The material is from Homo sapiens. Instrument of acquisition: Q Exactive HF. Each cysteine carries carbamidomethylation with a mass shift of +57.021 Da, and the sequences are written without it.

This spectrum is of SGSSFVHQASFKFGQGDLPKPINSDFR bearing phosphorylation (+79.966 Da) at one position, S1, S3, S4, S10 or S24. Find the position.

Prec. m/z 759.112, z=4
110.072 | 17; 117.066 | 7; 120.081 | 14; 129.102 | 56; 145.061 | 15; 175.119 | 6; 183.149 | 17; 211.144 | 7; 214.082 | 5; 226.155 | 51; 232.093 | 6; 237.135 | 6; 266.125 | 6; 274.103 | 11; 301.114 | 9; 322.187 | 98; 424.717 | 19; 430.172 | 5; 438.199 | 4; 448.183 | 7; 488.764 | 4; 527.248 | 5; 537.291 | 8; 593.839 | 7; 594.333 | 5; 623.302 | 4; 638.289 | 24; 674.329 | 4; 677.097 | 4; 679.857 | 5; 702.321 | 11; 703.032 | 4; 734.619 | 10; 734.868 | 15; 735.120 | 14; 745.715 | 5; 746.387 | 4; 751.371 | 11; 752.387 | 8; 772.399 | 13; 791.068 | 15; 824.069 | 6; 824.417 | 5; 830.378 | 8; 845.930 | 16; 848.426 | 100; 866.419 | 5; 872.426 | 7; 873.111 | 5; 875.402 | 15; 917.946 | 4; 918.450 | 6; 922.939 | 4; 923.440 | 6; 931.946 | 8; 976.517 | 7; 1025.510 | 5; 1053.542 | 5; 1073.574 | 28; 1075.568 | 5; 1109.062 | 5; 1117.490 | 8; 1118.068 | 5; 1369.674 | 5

The site is S10, that is, SGSSFVHQAS[Phospho]FKFGQGDLPKPINSDFR. The assignment to S10 agrees with b7 at 702.321 and b8 at 830.378, while the assignment to S4 does not. b3 at 232.093, b7 at 702.321 and b8 at 830.378 will fit S10 but will not fit S3. The ion evidence from b2 at 145.061, b7 at 702.321 and b8 at 830.378 matches a modified S10 and not a modification on S1.

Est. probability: 98%
Peak labels: {"110.07": "immonium H", "117.07": "a2", "120.08": "immonium F", "145.06": "b2", "175.12": "y1", "183.15": "int(LP-CO)", "211.14": "int(LP)", "214.08": "b3-H2O", "226.16": "int(PK)", "232.09": "b3", "237.14": "int(VH)", "266.13": "int(HQ)", "301.11": "b4-H2O", "322.19": "y2", "424.72": "y7²⁺", "448.18": "b5-H2O", "488.76": "y8²⁺", "527.25": "int(PINSD)", "537.29": "y9²⁺", "623.30": "b12-H3PO4²⁺", "638.29": "y5", "674.33": "a7", "679.86": "y12²⁺", "702.32": "b7", "734.62": "precursor-H3PO4⁴⁺", "734.87": "precursor-H3PO4⁴⁺ M+1", "735.12": "precursor-H3PO4⁴⁺ M+2", "751.37": "y6", "772.40": "y14²⁺", "830.38": "b8", "845.93": "y15²⁺", "848.43": "y7", "866.42": "b24³⁺", "875.40": "b17-H3PO4²⁺", "931.95": "b18-H3PO4²⁺", "976.52": "y8", "1053.54": "y19-H3PO4²⁺", "1073.57": "y9"}